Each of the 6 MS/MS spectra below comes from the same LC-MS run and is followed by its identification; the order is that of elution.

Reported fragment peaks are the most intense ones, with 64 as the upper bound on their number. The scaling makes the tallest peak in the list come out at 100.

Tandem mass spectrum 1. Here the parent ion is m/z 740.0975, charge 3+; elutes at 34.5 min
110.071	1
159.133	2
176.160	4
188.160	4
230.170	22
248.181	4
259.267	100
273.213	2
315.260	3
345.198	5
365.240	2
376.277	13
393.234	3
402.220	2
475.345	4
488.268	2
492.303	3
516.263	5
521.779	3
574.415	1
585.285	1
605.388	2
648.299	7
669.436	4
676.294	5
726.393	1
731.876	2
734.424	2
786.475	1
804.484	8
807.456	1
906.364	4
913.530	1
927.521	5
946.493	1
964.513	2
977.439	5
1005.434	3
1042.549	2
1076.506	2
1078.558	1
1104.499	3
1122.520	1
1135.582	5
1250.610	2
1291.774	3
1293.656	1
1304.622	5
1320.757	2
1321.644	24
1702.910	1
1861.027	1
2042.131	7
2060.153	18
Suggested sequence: [+229.1629]-YVIVK[+229.1629]DDEEHRK[+229.1629]
Match confidence: probable
Other possibilities: -
Molecular formula: C91[13C]12H167N22[15N]3O28 | Cleavages seen: 7 of 11 | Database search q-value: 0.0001 | Precursor neutral mass: 2217.271 Da | Order taken from the database: V4-D6, H10-R11
Explained peaks:
110.071	1 <imm H>
159.133	2 <unassigned>
176.160	4 <unassigned>
188.160	4 <unassigned>
230.170	22 <tag ion>
248.181	4 <unassigned>
259.267	100 <unassigned>
273.213	2 <unassigned>
315.260	3 <unassigned>
345.198	5 <unassigned>
365.240	2 <a1>
376.277	13 <y1>
393.234	3 <b1>
402.220	2 <unassigned>
475.345	4 <unassigned>
488.268	2 <unassigned>
492.303	3 <b2>
516.263	5 <unassigned>
521.779	3 <y6^2+>
574.415	1 <unassigned>
585.285	1 <unassigned>
605.388	2 <b3>
648.299	7 <unassigned>
669.436	4 <y3>
676.294	5 <unassigned>
726.393	1 <unassigned>
731.876	2 <unassigned>
734.424	2 <precursor-NH3^3+>
786.475	1 <unassigned>
804.484	8 <unassigned>
807.456	1 <y9^2+>
906.364	4 <unassigned>
913.530	1 <y11^2+>
927.521	5 <y5>
946.493	1 <unassigned>
964.513	2 <unassigned>
977.439	5 <unassigned>
1005.434	3 <unassigned>
1042.549	2 <y6>
1076.506	2 <unassigned>
1078.558	1 <unassigned>
1104.499	3 <unassigned>
1122.520	1 <unassigned>
1135.582	5 <unassigned>
1250.610	2 <unassigned>
1291.774	3 <b7>
1293.656	1 <unassigned>
1304.622	5 <unassigned>
1320.757	2 <unassigned>
1321.644	24 <unassigned>
1702.910	1 <unassigned>
1861.027	1 <unassigned>
2042.131	7 <unassigned>
2060.153	18 <unassigned>

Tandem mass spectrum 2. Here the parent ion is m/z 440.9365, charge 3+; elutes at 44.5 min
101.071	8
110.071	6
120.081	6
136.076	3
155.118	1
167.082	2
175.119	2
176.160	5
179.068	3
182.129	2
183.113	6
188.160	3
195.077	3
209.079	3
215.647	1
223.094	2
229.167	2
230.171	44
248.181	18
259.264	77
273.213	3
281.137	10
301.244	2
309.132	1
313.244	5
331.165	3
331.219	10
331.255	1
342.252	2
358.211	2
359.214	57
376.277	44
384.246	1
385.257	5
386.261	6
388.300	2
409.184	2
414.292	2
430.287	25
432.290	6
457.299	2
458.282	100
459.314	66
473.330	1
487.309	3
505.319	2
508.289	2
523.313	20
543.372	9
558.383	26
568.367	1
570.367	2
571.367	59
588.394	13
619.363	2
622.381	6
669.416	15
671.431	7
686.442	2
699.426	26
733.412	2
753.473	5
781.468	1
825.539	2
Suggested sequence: [+229.1629]-EVLQVM[+15.9949]K[+229.1629]
Match confidence: confident
Other possibilities: -
Molecular formula: C53[13C]8H107N11[15N]2O16S | Cleavages seen: 6 of 6 | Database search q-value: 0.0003 | Precursor neutral mass: 1319.788 Da | Order taken from the database: none
Explained peaks:
101.071	8 <imm Q>
110.071	6 <unassigned>
120.081	6 <unassigned>
136.076	3 <unassigned>
155.118	1 <unassigned>
167.082	2 <unassigned>
175.119	2 <unassigned>
176.160	5 <unassigned>
179.068	3 <unassigned>
182.129	2 <unassigned>
183.113	6 <unassigned>
188.160	3 <unassigned>
195.077	3 <unassigned>
209.079	3 <unassigned>
215.647	1 <unassigned>
223.094	2 <unassigned>
229.167	2 <unassigned>
230.171	44 <tag ion>
248.181	18 <unassigned>
259.264	77 <unassigned>
273.213	3 <unassigned>
281.137	10 <unassigned>
301.244	2 <unassigned>
309.132	1 <unassigned>
313.244	5 <unassigned>
331.165	3 <unassigned>
331.219	10 <a1>
331.255	1 <unassigned>
342.252	2 <unassigned>
358.211	2 <unassigned>
359.214	57 <b1>
376.277	44 <y1>
384.246	1 <unassigned>
385.257	5 <unassigned>
386.261	6 <unassigned>
388.300	2 <unassigned>
409.184	2 <unassigned>
414.292	2 <unassigned>
430.287	25 <a2>
432.290	6 <unassigned>
457.299	2 <unassigned>
458.282	100 <b2>
459.314	66 <y2-CH4SO>
473.330	1 <unassigned>
487.309	3 <unassigned>
505.319	2 <unassigned>
508.289	2 <unassigned>
523.313	20 <y2>
543.372	9 <a3>
558.383	26 <y3-CH4SO>
568.367	1 <unassigned>
570.367	2 <unassigned>
571.367	59 <b3>
588.394	13 <unassigned>
619.363	2 <unassigned>
622.381	6 <y3>
669.416	15 <unassigned>
671.431	7 <a4>
686.442	2 <y4-CH4SO>
699.426	26 <b4>
733.412	2 <y4-NH3>
753.473	5 <unassigned>
781.468	1 <b5-NH3>
825.539	2 <unassigned>

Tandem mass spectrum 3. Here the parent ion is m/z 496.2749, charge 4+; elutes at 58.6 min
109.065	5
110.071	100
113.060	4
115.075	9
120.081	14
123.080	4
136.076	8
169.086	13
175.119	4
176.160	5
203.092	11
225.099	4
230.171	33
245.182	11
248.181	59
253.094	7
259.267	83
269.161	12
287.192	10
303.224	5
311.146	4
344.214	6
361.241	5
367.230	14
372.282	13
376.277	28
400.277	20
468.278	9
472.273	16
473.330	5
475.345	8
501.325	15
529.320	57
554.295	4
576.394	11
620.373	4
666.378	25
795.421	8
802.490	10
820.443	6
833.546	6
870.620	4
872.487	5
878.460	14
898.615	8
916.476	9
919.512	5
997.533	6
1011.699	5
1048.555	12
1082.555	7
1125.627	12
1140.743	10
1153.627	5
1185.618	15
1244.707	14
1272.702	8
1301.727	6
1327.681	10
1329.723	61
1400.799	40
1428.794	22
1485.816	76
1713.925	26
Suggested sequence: [+229.1629]-NQFTVDVM[+15.9949]PETVK[+229.1629]
Match confidence: probable
Other possibilities: -
Molecular formula: C82[13C]8H146N18[15N]2O27S | Cleavages seen: 6 of 12 | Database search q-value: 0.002 | Precursor neutral mass: 1981.070 Da | Order taken from the database: F3-M8, P9-E10
Explained peaks:
109.065	5 <unassigned>
110.071	100 <unassigned>
113.060	4 <unassigned>
115.075	9 <unassigned>
120.081	14 <imm F>
123.080	4 <unassigned>
136.076	8 <unassigned>
169.086	13 <unassigned>
175.119	4 <unassigned>
176.160	5 <unassigned>
203.092	11 <unassigned>
225.099	4 <unassigned>
230.171	33 <tag ion>
245.182	11 <unassigned>
248.181	59 <unassigned>
253.094	7 <unassigned>
259.267	83 <unassigned>
269.161	12 <unassigned>
287.192	10 <unassigned>
303.224	5 <unassigned>
311.146	4 <unassigned>
344.214	6 <b1>
361.241	5 <unassigned>
367.230	14 <unassigned>
372.282	13 <unassigned>
376.277	28 <y1>
400.277	20 <unassigned>
468.278	9 <unassigned>
472.273	16 <b2>
473.330	5 <unassigned>
475.345	8 <y2>
501.325	15 <unassigned>
529.320	57 <unassigned>
554.295	4 <unassigned>
576.394	11 <y3>
620.373	4 <unassigned>
666.378	25 <unassigned>
795.421	8 <unassigned>
802.490	10 <y5>
820.443	6 <unassigned>
833.546	6 <unassigned>
870.620	4 <unassigned>
872.487	5 <unassigned>
878.460	14 <unassigned>
898.615	8 <unassigned>
916.476	9 <b6-H2O>
919.512	5 <unassigned>
997.533	6 <unassigned>
1011.699	5 <unassigned>
1048.555	12 <unassigned>
1082.555	7 <unassigned>
1125.627	12 <unassigned>
1140.743	10 <unassigned>
1153.627	5 <unassigned>
1185.618	15 <unassigned>
1244.707	14 <unassigned>
1272.702	8 <unassigned>
1301.727	6 <unassigned>
1327.681	10 <unassigned>
1329.723	61 <unassigned>
1400.799	40 <unassigned>
1428.794	22 <unassigned>
1485.816	76 <unassigned>
1713.925	26 <unassigned>

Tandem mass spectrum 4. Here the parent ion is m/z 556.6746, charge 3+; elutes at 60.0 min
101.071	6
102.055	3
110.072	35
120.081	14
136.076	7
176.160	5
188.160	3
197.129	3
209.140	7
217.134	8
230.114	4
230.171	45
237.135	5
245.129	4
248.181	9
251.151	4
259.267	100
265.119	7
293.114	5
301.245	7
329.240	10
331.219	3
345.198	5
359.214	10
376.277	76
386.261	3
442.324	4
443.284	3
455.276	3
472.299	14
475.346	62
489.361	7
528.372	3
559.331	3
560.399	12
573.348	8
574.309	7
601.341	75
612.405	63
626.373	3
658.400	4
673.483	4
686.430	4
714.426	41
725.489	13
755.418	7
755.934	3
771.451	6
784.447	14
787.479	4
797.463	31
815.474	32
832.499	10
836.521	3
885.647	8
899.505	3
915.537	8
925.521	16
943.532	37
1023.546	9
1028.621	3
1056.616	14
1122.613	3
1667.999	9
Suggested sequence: [+229.1629]-ELEITQLHVK[+229.1629]
Match confidence: confident
Other possibilities: -
Molecular formula: C70[13C]8H132N16[15N]2O21 | Cleavages seen: 9 of 9 | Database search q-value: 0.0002 | Precursor neutral mass: 1667.002 Da | Order taken from the database: none
Explained peaks:
101.071	6 <imm Q>
102.055	3 <imm E>
110.072	35 <imm H>
120.081	14 <unassigned>
136.076	7 <unassigned>
176.160	5 <unassigned>
188.160	3 <unassigned>
197.129	3 <unassigned>
209.140	7 <int HV-CO>
217.134	8 <unassigned>
230.114	4 <int TQ>
230.171	45 <tag ion>
237.135	5 <int HV>
245.129	4 <unassigned>
248.181	9 <unassigned>
251.151	4 <int LH>
259.267	100 <unassigned>
265.119	7 <unassigned>
293.114	5 <unassigned>
301.245	7 <unassigned>
329.240	10 <unassigned>
331.219	3 <a1>
345.198	5 <unassigned>
359.214	10 <b1>
376.277	76 <y1>
386.261	3 <unassigned>
442.324	4 <unassigned>
443.284	3 <unassigned>
455.276	3 <unassigned>
472.299	14 <b2>
475.346	62 <y2>
489.361	7 <unassigned>
528.372	3 <unassigned>
559.331	3 <unassigned>
560.399	12 <unassigned>
573.348	8 <a3>
574.309	7 <unassigned>
601.341	75 <b3>
612.405	63 <y3>
626.373	3 <unassigned>
658.400	4 <unassigned>
673.483	4 <unassigned>
686.430	4 <a4>
714.426	41 <b4>
725.489	13 <y4>
755.418	7 <unassigned>
755.934	3 <unassigned>
771.451	6 <unassigned>
784.447	14 <unassigned>
787.479	4 <a5>
797.463	31 <b5-H2O>
815.474	32 <b5>
832.499	10 <unassigned>
836.521	3 <y5-NH3>
885.647	8 <unassigned>
899.505	3 <unassigned>
915.537	8 <a6>
925.521	16 <b6-H2O>
943.532	37 <b6>
1023.546	9 <unassigned>
1028.621	3 <a7>
1056.616	14 <b7>
1122.613	3 <unassigned>
1667.999	9 <unassigned>

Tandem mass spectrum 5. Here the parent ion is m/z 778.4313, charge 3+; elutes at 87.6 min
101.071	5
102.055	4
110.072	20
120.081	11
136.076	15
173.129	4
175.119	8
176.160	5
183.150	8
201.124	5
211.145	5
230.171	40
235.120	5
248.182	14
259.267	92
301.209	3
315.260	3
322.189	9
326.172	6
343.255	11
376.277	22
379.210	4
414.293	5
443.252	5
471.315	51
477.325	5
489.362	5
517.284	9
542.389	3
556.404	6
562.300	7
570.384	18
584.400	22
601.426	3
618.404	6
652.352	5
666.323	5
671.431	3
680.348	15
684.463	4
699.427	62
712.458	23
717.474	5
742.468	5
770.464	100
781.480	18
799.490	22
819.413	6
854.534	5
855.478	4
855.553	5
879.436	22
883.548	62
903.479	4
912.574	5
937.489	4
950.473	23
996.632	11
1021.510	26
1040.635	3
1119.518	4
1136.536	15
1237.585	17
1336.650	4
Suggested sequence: [+229.1629]-LQLQSLQNNMILQHPLDV
Match confidence: probable
Other possibilities: -
Molecular formula: C100[13C]4H174N27[15N]O30S | Cleavages seen: 8 of 17 | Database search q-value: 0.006 | Precursor neutral mass: 2332.272 Da | Order taken from the database: N8-H14, P15-V18
Explained peaks:
101.071	5 <imm Q>
102.055	4 <unassigned>
110.072	20 <imm H>
120.081	11 <unassigned>
136.076	15 <unassigned>
173.129	4 <unassigned>
175.119	8 <unassigned>
176.160	5 <unassigned>
183.150	8 <unassigned>
201.124	5 <unassigned>
211.145	5 <unassigned>
230.171	40 <tag ion>
235.120	5 <unassigned>
248.182	14 <unassigned>
259.267	92 <unassigned>
301.209	3 <unassigned>
315.260	3 <a1>
322.189	9 <unassigned>
326.172	6 <int PLD>
343.255	11 <b1>
376.277	22 <unassigned>
379.210	4 <int LQH>
414.293	5 <unassigned>
443.252	5 <y4>
471.315	51 <b2>
477.325	5 <unassigned>
489.362	5 <unassigned>
517.284	9 <unassigned>
542.389	3 <unassigned>
556.404	6 <a3>
562.300	7 <y5-H2O>
570.384	18 <unassigned>
584.400	22 <b3>
601.426	3 <unassigned>
618.404	6 <unassigned>
652.352	5 <unassigned>
666.323	5 <unassigned>
671.431	3 <unassigned>
680.348	15 <unassigned>
684.463	4 <a4>
699.427	62 <unassigned>
712.458	23 <b4>
717.474	5 <unassigned>
742.468	5 <unassigned>
770.464	100 <unassigned>
781.480	18 <b5-H2O>
799.490	22 <b5>
819.413	6 <unassigned>
854.534	5 <unassigned>
855.478	4 <unassigned>
855.553	5 <unassigned>
879.436	22 <unassigned>
883.548	62 <unassigned>
903.479	4 <unassigned>
912.574	5 <b6>
937.489	4 <unassigned>
950.473	23 <unassigned>
996.632	11 <unassigned>
1021.510	26 <unassigned>
1040.635	3 <b7>
1119.518	4 <unassigned>
1136.536	15 <unassigned>
1237.585	17 <unassigned>
1336.650	4 <unassigned>

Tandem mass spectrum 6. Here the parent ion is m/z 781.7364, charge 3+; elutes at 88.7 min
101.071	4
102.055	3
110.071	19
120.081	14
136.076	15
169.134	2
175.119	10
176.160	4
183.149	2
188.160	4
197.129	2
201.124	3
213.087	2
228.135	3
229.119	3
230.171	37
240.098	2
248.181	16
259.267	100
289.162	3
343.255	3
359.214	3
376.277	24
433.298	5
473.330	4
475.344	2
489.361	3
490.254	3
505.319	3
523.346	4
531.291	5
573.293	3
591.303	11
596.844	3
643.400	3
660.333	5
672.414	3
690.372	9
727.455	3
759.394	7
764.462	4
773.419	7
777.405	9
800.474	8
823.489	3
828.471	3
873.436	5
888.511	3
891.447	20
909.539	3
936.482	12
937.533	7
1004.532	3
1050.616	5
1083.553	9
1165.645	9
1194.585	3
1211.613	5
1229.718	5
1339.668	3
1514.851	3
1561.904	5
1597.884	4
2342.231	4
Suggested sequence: [+229.1629]-EMTVSNIQQFYLEVQER
Match confidence: confident
Other possibilities: -
Molecular formula: C100[13C]4H164N25[15N]O33S | Cleavages seen: 14 of 16 | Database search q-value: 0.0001 | Precursor neutral mass: 2342.187 Da | Order taken from the database: V14-E16
Explained peaks:
101.071	4 <imm Q>
102.055	3 <imm E>
110.071	19 <unassigned>
120.081	14 <imm F>
136.076	15 <imm Y>
169.134	2 <unassigned>
175.119	10 <y1>
176.160	4 <unassigned>
183.149	2 <unassigned>
188.160	4 <unassigned>
197.129	2 <unassigned>
201.124	3 <unassigned>
213.087	2 <unassigned>
228.135	3 <unassigned>
229.119	3 <unassigned>
230.171	37 <tag ion>
240.098	2 <unassigned>
248.181	16 <unassigned>
259.267	100 <unassigned>
289.162	3 <unassigned>
343.255	3 <unassigned>
359.214	3 <b1>
376.277	24 <unassigned>
433.298	5 <unassigned>
473.330	4 <unassigned>
475.344	2 <unassigned>
489.361	3 <unassigned>
490.254	3 <b2>
505.319	3 <unassigned>
523.346	4 <unassigned>
531.291	5 <y4>
573.293	3 <b3-H2O>
591.303	11 <b3>
596.844	3 <unassigned>
643.400	3 <unassigned>
660.333	5 <y5>
672.414	3 <unassigned>
690.372	9 <b4>
727.455	3 <unassigned>
759.394	7 <b5-H2O>
764.462	4 <unassigned>
773.419	7 <y6>
777.405	9 <b5>
800.474	8 <unassigned>
823.489	3 <unassigned>
828.471	3 <unassigned>
873.436	5 <b6-H2O>
888.511	3 <unassigned>
891.447	20 <b6>
909.539	3 <unassigned>
936.482	12 <y7>
937.533	7 <unassigned>
1004.532	3 <b7>
1050.616	5 <unassigned>
1083.553	9 <y8>
1165.645	9 <unassigned>
1194.585	3 <y9-NH3>
1211.613	5 <y9>
1229.718	5 <unassigned>
1339.668	3 <y10>
1514.851	3 <unassigned>
1561.904	5 <unassigned>
1597.884	4 <unassigned>
2342.231	4 <unassigned>

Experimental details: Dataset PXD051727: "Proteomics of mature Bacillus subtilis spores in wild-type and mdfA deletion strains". The sample comes from Bacillus subtilis PY79. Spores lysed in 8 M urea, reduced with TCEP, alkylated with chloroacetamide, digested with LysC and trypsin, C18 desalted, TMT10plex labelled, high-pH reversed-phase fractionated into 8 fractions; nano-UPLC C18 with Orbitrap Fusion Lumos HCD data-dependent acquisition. Proteolysis: trypsin.